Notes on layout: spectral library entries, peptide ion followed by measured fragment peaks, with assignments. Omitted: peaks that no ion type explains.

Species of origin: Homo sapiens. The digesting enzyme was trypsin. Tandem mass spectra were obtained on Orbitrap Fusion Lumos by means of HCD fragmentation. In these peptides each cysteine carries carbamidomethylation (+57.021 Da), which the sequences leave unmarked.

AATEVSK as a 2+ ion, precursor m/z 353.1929
115.09(429) a2
129.10(999) y1-H2O
130.09(406) y1-NH3
143.08(170) b2
147.11(652) y1
216.13(174) a3
226.12(96) b3-H2O
234.15(585) y2
333.21(267) y3
444.25(94) y4-H2O
462.26(110) y4
472.24(74) b5
563.31(162) y5
634.35(80) y6
How sure: firm, 99%

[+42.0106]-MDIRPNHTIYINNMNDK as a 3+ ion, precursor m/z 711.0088
110.07(999) Imm-H
129.10(664) y1-H2O
130.09(257) y1-NH3
136.08(351) Imm-Y
147.11(318) y1
174.06(86) b1
262.14(117) y2
376.19(101) y3
453.72(135) b7++
495.23(352) b8-H2O++
504.24(230) b8++
551.78(87) b9-H2O++
621.26(97) y5
735.31(120) y6
769.37(429) b6
848.40(162) y7
906.42(93) b7
1011.46(201) y8
1124.54(142) y9
How sure: firm, 99%

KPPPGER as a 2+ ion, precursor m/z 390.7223
112.09(76) Imm-R-NH3
158.09(157) y1-NH3
175.12(999) y1
208.14(41) b2-H2O
226.16(45) b2
278.15(216) y5++
326.67(164) y6++
361.18(61) y3
458.24(256) y4
537.28(46) y5-H2O
538.27(44) y5-NH3
555.29(431) y5
652.34(193) y6
How sure: good, 95%